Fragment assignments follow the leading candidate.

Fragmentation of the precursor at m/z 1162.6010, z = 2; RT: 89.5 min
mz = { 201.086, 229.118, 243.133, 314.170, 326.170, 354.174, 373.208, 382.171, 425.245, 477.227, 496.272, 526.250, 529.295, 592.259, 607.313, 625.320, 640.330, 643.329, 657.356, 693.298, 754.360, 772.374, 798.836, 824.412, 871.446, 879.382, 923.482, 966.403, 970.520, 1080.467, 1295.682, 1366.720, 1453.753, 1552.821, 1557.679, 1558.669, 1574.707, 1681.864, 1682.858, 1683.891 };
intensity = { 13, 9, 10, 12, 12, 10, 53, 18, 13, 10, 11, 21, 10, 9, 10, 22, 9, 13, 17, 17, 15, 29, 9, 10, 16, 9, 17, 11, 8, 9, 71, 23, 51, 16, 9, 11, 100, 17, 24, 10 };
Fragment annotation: 373.208 y3 +PEK; 529.295 y5 +GV; 657.356 y6 +Q; 970.520 y9 +VVD; 1295.682 y12 +PVE; 1366.720 y13 +A; 1681.864 y16 +EVS; 201.086 b2 +EA; 314.170 b3 +L; 643.329 b6 +ETV; 772.374 b7 +E; 871.446 b8 +V; 1453.753 b14; 1552.821 b15 +V; 640.330 y6-NH3; 526.250 b5-H2O; 625.320 b6-H2O; 754.360 b7-H2O; 229.118 int. VE; 243.133 int. LE; 326.170 int. PVE; 1682.858 y16 isotope
Peptide candidates: {"EALETVEVSAPVEVVDQGVPEK": "99%"}
Calculated monoisotopic mass: 2323.1795 Da
Share of listed intensity explained: 62%
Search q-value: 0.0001
Neutral mass: 2323.187 Da

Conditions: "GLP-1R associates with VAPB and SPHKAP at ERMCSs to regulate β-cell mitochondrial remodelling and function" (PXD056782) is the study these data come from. The sample was prepared from Rattus norvegicus. Sample details: material: beta cell line (insulinoma cells); extract: anti-FLAG co-immunoprecipitate, on-bead tryptic digest. The digestion used trypsin. The peptide ions were fragmented by HCD; the mass spectrometer was Q Exactive.